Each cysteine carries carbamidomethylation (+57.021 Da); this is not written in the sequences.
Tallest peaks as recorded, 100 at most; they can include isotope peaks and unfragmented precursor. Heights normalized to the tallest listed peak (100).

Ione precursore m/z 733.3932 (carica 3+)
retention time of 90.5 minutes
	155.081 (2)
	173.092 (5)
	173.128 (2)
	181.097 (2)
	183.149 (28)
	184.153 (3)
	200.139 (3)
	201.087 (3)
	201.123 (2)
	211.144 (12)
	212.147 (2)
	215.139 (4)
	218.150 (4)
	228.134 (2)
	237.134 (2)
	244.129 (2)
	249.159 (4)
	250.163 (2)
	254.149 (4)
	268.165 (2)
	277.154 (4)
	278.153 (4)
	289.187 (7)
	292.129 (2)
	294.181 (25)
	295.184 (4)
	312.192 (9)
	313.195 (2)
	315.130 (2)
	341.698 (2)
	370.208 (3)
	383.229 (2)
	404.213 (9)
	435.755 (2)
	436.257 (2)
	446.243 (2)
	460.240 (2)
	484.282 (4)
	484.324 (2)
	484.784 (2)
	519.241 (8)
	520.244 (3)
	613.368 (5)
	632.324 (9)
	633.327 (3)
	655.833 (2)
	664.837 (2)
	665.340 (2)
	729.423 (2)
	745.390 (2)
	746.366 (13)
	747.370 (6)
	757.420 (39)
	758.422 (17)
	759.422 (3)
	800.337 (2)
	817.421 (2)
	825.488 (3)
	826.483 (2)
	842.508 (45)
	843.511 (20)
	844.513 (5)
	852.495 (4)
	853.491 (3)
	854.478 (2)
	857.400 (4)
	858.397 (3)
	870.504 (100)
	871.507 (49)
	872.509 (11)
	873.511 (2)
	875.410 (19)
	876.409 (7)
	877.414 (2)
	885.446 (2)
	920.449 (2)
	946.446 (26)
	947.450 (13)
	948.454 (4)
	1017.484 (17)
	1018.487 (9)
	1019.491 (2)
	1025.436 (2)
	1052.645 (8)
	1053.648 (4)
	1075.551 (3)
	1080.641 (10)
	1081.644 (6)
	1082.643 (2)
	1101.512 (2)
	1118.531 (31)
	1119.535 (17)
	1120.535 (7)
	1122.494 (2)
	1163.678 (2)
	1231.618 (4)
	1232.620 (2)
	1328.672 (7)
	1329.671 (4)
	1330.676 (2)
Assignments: y2 at 218.150 | y3 at 289.187 | y4 at 404.213 | y5 at 519.241 | y6 at 632.324 | y7 at 746.366 | y8 at 875.410 | y9 at 946.446 | y10 at 1017.484 | y11 at 1118.531 | y12 at 1231.618 | y13 at 1328.672 | y13 2+ at 664.837 | b4 at 484.324 | b5 at 613.368 | b7 at 757.420 | b8 at 870.504 | b8 2+ at 435.755 | b9 2+ at 484.282 | b10 at 1080.641 | y2-H2O at 200.139 | y2-NH3 at 201.123 | y8-H2O at 857.400 | y11-NH3 at 1101.512 | y13-H2O 2+ at 655.833 | b6-H2O 2+ at 341.698 | b7-H2O 2+ at 370.208 | b8-H2O at 852.495 | b11-H2O at 1163.678 | a7 at 729.423 | a8 at 842.508 | a10 at 1052.645 | int. TA-H2O at 155.081 | int. TA at 173.092 | int. LP-CO at 183.149 | int. AE at 201.087 | int. LP at 211.144 | int. LT at 215.139 | int. NL at 228.134 | int. TAA at 244.129 | int. GLP at 268.165 | int. PIT-H2O at 294.181 | int. PIT at 312.192 | int. AEN at 315.130 | int. PITA at 383.229 | int. LP-CO isotope at 184.153 | int. LP isotope at 212.147 | int. PIT-H2O isotope at 295.184 | int. PIT isotope at 313.195 | b8 2+ isotope at 436.257 | b9 2+ isotope at 484.784 | y5 isotope at 520.244 | y6 isotope at 633.327 | y13 2+ isotope at 665.340 | y7 isotope at 747.370 | b7 isotope at 758.422 | b7 2nd isotope at 759.422 | a8 isotope at 843.511 | a8 2nd isotope at 844.513 | b8-H2O isotope at 853.491 | y8-H2O isotope at 858.397 | b8 isotope at 871.507 | b8 2nd isotope at 872.509 | b8 3rd isotope at 873.511 | y8 isotope at 876.409 | y8 2nd isotope at 877.414 | y9 isotope at 947.450 | y9 2nd isotope at 948.454 | y10 isotope at 1018.487 | y10 2nd isotope at 1019.491 | a10 isotope at 1053.648 | b10 isotope at 1081.644 | b10 2nd isotope at 1082.643 | y11 isotope at 1119.535 | y11 2nd isotope at 1120.535 | y12 isotope at 1232.620 | y13 isotope at 1329.671 | y13 2nd isotope at 1330.676
Interpretation: RILTESGLPITAAENLDDAAK - firm, 99%
Monoisotopic mass: 2197.1590 Da | Mass error: -0.6 ppm | Explained intensity: 93% | Source protein: Succinate--CoA ligase [GDP-forming] subunit beta, mitochondrial (SUCLG2, A0A8P4GB30) | Location: 412-432 | Residues the ladder does not order: R1-T4, S6-G7, A20-K21

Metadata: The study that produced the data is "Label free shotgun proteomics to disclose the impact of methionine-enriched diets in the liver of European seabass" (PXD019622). The sample is from Dicentrarchus labrax. Experimental condition: material: liver; time: 85 days of feeding. Proteins were cut into peptides with trypsin. Spectra were acquired on Q Exactive.